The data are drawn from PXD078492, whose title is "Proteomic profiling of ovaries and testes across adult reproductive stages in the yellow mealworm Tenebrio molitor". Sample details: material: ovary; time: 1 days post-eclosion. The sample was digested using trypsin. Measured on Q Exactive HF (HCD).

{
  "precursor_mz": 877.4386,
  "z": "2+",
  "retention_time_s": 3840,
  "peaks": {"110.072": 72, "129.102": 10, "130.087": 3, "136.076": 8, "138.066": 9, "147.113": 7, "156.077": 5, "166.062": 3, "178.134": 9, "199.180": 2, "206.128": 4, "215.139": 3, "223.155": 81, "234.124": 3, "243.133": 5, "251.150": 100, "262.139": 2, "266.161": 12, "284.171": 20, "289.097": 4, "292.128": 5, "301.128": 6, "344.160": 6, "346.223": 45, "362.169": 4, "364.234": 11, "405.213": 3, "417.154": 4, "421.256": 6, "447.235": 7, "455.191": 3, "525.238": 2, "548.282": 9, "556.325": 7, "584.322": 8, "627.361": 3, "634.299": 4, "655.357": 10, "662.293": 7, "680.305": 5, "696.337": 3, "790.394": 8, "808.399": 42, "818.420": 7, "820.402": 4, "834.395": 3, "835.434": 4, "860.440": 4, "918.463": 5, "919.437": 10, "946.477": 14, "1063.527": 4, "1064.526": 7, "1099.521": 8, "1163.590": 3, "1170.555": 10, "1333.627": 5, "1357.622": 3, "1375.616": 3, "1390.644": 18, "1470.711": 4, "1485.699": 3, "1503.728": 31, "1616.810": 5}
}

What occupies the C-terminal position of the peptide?
Residue: lysine (K).

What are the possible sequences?
HLLGYAYQPYTYHK
Match probability: 0.99

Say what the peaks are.
251.150: b2, 223.155: a2, 110.072: imm. H, 346.223: b3-H2O, 808.399: y6, 1503.728: y12, 284.171: y2, 1390.644: y11, 946.477: b8, 266.161: y2-H2O, 364.234: b3, 655.357: b6, 129.102: y1-H2O, 1170.555: y9, 919.437: y7-NH3, 548.282: y4, 136.076: imm. Y, 790.394: y6-H2O, 584.322: b5, 1099.521: y8, 556.325: a5, 447.235: y3, 818.420: b7, 662.293: internal PYTYH, 147.113: y1, 301.128: internal YH, 344.160: internal PYT-H2O, 421.256: b4, 1333.627: y10, 1616.810: y13, 292.128: internal YQ, 1470.711: b12, 362.169: internal PYT, 405.213: internal LGYA, 627.361: a6, 455.191: internal GYAY, 130.087: y1-NH3, 525.238: internal PYTY

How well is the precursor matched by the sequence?
We calculate m/z 877.4385, so the error is +0.1 ppm.

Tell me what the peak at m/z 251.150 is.
Peak at m/z 251.150, assigned b2: the first 2 residues (HL), charge 1+.

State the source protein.
Uncharacterized protein (GEV33_014427, A0A8J6H608), residues 390 to 403 (not unique: other genes encoding it, 1).

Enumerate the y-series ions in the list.
y1, y2, y3, y4, y6, y8, y9, y10, y11, y12 and y13.